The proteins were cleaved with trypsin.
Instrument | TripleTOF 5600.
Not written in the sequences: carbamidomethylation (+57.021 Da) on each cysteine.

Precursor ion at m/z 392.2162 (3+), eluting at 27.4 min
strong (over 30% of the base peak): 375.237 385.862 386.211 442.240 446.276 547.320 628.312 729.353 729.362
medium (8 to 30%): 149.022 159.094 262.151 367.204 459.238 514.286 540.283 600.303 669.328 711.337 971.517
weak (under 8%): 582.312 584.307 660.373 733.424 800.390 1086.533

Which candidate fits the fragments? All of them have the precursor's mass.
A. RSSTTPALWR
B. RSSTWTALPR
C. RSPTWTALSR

Choice C (RSPTWTALSR). The b and y ions that match come to 0 for A, 0 for B and 9 for C.

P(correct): 0.99
Fragment matches: 262.151: y2, 375.237: y3, 446.276: y4, 547.320: y5, 367.204: y6++, 442.240: b4, 628.312: b5, 729.362: b6, 800.390: b7, 386.211: parent-H2O+++, 159.094: immonium W